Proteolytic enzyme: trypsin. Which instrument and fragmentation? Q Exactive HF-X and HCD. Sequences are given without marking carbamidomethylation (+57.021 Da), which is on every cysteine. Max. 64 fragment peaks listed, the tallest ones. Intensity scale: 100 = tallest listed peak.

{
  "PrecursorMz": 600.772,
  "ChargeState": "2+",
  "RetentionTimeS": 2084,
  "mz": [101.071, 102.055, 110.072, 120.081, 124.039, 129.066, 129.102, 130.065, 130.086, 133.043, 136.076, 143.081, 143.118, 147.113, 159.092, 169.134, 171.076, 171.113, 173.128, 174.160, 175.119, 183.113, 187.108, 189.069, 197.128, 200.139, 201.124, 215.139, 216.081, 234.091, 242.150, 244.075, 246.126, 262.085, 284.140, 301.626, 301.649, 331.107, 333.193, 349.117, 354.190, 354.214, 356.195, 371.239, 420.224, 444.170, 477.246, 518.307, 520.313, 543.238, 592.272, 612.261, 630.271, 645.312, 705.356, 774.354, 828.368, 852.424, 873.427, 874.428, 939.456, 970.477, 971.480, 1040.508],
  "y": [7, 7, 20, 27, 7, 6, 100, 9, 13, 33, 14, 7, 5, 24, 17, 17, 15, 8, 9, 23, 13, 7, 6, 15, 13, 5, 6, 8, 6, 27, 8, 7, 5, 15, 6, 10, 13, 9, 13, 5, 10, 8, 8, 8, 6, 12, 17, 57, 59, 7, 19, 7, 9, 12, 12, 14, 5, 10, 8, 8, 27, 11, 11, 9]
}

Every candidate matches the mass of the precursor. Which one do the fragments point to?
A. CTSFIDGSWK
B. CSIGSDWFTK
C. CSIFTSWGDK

A

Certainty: very strong, 99%
Fragment annotation:
120.081  immonium F
129.102  y1-18
130.086  y1-17
133.043  a1
147.113  y1
159.092  immonium W
234.091  a2
244.075  b2-18
262.085  b2
331.107  b3-18
333.193  y2
349.117  b3
420.224  y3
477.246  y4
592.272  y5
705.356  y6
852.424  y7
939.456  y8
1040.508  y9